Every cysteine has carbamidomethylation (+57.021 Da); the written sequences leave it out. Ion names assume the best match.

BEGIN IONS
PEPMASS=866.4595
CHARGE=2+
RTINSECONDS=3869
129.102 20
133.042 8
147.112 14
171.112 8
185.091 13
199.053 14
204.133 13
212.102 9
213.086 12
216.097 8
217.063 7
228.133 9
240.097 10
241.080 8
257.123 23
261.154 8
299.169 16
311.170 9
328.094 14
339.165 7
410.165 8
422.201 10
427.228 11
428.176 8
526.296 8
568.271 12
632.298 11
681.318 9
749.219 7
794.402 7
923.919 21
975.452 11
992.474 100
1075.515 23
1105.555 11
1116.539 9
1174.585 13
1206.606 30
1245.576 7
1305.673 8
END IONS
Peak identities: 147.112 [y1 +K], 261.154 [y2 +N], 568.271 [y5 +GYS], 992.474 [y10], 1105.555 [y11 +L], 1206.606 [y12 +T], 1305.673 [y13 +V], 171.112 [b2 +AV], 299.169 [b3 +Q], 427.228 [b4 +Q], 526.296 [b5 +V], 129.102 [y1-H2O], 975.452 [y10-NH3], 228.133 [VQ internal], 257.123 [QQ internal]
Likeliest peptide: AVQQVTLPGNGVGYSNK
ID confidence: probable
PTMs: none
Protein match: Olfactomedin-like (LOC115586035, A0A671WGU0)
Residues: 308-324
Species: Sparus aurata
Residues whose order the peaks leave open: A1-V2, P8-V12, G13-S15

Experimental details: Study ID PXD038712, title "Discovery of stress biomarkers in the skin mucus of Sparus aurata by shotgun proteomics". The biological material was derived from Sparus aurata. Sample details: material: skin mucus; treatment: hypoxia. The protein sample was treated with trypsin for digestion. MS used: Q Exactive.